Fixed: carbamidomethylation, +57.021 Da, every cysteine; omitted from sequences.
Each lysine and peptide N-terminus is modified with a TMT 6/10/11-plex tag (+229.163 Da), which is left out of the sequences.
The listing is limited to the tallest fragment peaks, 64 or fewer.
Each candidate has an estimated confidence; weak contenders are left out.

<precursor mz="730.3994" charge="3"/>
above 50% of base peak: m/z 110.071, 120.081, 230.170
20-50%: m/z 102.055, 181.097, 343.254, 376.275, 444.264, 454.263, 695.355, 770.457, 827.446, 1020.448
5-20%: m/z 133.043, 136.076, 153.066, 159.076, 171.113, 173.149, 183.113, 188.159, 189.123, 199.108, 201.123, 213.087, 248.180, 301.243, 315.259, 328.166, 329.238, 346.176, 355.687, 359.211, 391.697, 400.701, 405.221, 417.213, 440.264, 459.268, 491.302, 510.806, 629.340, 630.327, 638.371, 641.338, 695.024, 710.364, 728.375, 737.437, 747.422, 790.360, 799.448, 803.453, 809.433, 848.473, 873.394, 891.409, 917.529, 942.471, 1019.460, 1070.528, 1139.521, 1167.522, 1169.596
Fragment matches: H immonium at 110.07 | Y immonium at 136.08 | whole tag at 230.17 | a1 at 301.24 | b1 at 329.24 | y1 at 376.28 | b6^2 at 454.26 | b7^2 at 510.81 | b5 at 770.46 | y7 at 942.47 | y8 at 1070.53 | y9 at 1169.60
Candidate: VVNIDHLVQGDSGSYK
Conf.: 60%
Neutral mass: 2188.176 Da

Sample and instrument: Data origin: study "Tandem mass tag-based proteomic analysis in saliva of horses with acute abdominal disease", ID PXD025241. The material is from Equus caballus. Recorded for this sample: material: saliva; mixed conditions: acute abdominal disease and healthy horses with pooled internal standard. Cleavage enzyme: trypsin. The experiment used Q Exactive Plus as its mass spectrometer.